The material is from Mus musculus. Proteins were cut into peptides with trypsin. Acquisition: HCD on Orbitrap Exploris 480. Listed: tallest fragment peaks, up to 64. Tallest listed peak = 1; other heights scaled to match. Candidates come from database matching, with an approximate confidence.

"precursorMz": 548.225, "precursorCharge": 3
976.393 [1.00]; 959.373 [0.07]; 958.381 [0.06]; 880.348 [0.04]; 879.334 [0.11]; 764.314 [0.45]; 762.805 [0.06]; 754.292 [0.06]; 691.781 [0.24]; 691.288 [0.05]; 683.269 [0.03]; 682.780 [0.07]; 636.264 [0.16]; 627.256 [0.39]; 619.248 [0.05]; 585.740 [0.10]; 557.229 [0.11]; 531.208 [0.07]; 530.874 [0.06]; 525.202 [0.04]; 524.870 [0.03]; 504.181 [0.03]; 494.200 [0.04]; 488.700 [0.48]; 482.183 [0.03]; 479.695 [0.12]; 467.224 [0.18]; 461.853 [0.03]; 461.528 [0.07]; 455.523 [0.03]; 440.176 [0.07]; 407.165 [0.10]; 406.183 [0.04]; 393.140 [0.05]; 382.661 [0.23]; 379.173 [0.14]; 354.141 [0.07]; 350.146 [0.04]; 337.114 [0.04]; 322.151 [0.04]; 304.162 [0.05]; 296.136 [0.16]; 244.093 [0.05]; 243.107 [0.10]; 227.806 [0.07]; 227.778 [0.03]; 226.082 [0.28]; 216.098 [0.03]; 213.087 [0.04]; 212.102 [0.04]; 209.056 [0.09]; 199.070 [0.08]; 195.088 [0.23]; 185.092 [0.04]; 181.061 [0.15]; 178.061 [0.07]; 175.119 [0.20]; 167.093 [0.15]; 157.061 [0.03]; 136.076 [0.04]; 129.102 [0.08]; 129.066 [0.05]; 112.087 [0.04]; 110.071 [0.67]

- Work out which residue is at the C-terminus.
  Arginine (R).

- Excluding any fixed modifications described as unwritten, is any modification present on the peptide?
  Yes. To report: carbamidomethylation on C10.

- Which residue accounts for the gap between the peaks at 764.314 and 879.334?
  The two peaks differ by 115.020; this matches aspartate (D), residue mass 115.027.

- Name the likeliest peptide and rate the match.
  {"ENQTGHPDHC[Carbamidomethyl]YER": "firm, 99%"}

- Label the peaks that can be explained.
  110.071 (H immonium), 112.087 (R-NH3 immonium), 136.076 (Y immonium), 167.093 (int GH-CO), 175.119 (y1), 185.092 (int PD-CO), 195.088 (int GH), 213.087 (int PD), 216.098 (a2), 226.082 (b2-H2O), 243.107 (int NQ), 244.093 (b2), 296.136 (int TGH), 304.162 (y2), 350.146 (int HPD), 354.141 (b3-H2O), 382.661 (y5²⁺), 407.165 (int GHPD), 467.224 (y3), 479.695 (y7-H2O²⁺), 488.700 (y7²⁺), 557.229 (y8²⁺), 585.740 (y9²⁺), 627.256 (y4), 636.264 (y10²⁺), 691.288 (y11-H2O²⁺), 691.781 (y11-NH3²⁺), 764.314 (y5), 879.334 (y6), 958.381 (y7-H2O), 959.373 (y7-NH3), 976.393 (y7)

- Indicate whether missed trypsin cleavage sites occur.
  Zero missed sites.

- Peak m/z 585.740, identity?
  That's y9²⁺ at m/z 585.740, in other words the last 9 residues (GHPDHCYER), charge 2+.

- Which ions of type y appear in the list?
  y1, y2, y3, y4, y5, y6, y7, y8, y9 and y10.

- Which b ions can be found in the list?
  b2.